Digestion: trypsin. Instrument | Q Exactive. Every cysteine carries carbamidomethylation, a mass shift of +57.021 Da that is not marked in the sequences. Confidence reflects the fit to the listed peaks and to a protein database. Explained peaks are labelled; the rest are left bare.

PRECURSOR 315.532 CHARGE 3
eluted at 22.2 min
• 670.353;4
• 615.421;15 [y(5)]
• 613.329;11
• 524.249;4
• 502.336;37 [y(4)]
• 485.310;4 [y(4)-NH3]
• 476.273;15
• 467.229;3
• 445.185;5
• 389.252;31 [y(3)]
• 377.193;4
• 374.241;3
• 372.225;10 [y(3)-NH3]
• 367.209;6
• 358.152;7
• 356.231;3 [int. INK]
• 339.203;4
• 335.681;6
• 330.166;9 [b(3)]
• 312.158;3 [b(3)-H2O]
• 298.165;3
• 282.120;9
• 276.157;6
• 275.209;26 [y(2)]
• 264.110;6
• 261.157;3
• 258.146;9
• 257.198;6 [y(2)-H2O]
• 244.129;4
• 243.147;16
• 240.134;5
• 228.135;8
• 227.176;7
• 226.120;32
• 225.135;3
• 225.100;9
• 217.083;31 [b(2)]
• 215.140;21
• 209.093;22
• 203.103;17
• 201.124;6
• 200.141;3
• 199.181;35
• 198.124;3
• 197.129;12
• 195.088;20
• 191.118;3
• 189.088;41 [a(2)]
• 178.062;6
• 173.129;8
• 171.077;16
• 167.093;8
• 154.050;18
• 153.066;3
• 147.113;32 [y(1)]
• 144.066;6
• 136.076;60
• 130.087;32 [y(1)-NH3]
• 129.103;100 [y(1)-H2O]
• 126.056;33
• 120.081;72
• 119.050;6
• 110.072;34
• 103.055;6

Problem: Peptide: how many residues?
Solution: 8 residues in total.

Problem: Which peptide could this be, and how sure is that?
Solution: SELIINKK
ID confidence: 0.99
Runners-up: none close